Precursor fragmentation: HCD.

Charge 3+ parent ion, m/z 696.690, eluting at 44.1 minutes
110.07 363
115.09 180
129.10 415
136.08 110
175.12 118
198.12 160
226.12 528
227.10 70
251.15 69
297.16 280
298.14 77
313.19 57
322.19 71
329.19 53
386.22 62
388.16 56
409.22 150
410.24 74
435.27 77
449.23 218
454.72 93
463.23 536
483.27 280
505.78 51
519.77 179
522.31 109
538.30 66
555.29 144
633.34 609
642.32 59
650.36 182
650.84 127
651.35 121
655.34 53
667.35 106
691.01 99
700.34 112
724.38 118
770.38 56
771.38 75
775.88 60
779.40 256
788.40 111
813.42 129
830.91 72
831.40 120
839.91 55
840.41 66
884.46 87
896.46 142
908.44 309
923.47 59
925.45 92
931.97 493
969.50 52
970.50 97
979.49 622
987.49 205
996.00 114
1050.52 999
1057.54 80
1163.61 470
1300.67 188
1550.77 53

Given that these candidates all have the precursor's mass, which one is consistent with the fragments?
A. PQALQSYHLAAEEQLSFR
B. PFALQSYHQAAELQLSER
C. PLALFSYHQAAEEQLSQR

Option A: PQALQSYHLAAEEQLSFR.

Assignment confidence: 99%
Interpreted peaks:
mz,ion
110.07,H immonium
136.08,Y immonium
175.12,y1
198.12,a2
226.12,b2
251.15,internal-HL
297.16,b3
313.19,internal-QAL
322.19,y2
388.16,internal-SYH
409.22,y3
410.24,b4
454.72,b8-NH3++
463.23,b8++
519.77,b9++
522.31,y4
538.30,b5
555.29,b10++
633.34,y5-NH3
642.32,y11-NH3++
650.36,y5
650.84,y11++
655.34,b12++
691.01,p-NH3+++
770.38,b7-H2O
775.88,y13++
779.40,y6
788.40,b7
830.91,y14-H2O++
831.40,y14-H2O++ iso1
839.91,y14++
840.41,y14++ iso1
896.46,y15++
908.44,y7
923.47,y16-NH3++
925.45,b8
931.97,y16++
979.49,y8
987.49,y17-NH3++
996.00,y17++
1050.52,y9
1163.61,y10
1300.67,y11
1550.77,y13